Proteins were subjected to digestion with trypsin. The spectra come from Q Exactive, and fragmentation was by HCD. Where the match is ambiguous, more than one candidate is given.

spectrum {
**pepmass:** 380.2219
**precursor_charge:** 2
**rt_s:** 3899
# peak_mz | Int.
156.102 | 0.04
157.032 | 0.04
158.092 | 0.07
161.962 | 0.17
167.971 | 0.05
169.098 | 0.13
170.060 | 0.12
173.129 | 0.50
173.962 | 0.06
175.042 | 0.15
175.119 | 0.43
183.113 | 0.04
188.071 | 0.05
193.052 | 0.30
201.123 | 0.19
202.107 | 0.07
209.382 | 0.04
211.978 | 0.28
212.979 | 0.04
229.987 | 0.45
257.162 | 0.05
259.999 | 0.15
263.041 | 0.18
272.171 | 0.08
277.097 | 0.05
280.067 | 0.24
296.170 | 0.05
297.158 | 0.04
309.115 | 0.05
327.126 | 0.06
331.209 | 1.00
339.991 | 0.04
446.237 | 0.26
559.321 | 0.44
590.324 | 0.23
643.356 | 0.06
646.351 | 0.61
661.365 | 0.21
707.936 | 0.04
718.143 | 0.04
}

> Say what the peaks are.
y1 (175.119) | y3 (331.209) | y4 (446.237) | y5 (559.321) | y6 (646.351) | b2 (201.123) | y1-NH3 (158.092) | y2-NH3 (257.162) | b2-H2O (183.113) | a2 (173.129)

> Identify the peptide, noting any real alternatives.
LSLN(deam)GVR
Conf.: near certain

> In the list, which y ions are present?
y1, y3, y4, y5 and y6.

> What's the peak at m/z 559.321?
The peak at m/z 559.321 is the ion y5, which here means the last 5 residues (LNGVR), charge 1+.

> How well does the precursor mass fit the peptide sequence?
The deviation from the calculated m/z of 380.2216 is +0.8 ppm.